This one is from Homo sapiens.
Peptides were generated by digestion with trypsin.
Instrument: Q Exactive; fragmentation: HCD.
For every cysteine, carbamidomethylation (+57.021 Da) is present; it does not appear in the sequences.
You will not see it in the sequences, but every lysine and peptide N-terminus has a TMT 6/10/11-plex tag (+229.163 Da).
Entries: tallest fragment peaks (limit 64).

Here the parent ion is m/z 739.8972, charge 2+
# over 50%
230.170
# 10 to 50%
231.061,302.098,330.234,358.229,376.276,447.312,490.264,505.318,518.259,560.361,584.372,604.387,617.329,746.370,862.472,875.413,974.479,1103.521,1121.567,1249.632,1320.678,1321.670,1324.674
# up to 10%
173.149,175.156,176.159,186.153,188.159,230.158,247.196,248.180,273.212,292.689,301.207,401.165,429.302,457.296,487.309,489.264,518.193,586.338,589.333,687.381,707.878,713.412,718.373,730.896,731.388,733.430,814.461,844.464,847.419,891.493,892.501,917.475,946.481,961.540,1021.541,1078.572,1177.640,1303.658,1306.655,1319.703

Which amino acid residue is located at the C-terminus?
That is lysine (K).

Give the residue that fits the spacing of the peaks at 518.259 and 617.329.
That is a gap of 99.070, so it matches valine (V) (residue mass 99.068).

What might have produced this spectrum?
QCVEEVEK (firm)

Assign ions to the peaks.
230.170	intact tag
330.234	a1
358.229	b1
376.276	y1
487.309	y2-H2O
490.264	a2
505.318	y2
518.193	internal CVEE
518.259	b2
589.333	a3
604.387	y3
617.329	b3
718.373	a4
730.896	precursor-H2O^2
731.388	precursor-NH3^2
733.430	y4
746.370	b4
844.464	y5-H2O
847.419	a5
862.472	y5
875.413	b5
946.481	a6
961.540	y6
974.479	b6
1103.521	b7
1121.567	y7

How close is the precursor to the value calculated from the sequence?
The m/z should be 739.8999 in theory, so the error is -3.6 ppm.

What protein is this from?
Active breakpoint cluster region-related protein (ABR, Q12979), residues 666 to 673.

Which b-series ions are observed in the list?
b1, b2, b3, b4, b5, b6 and b7.

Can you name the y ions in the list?
y1, y2, y3, y4, y5, y6 and y7.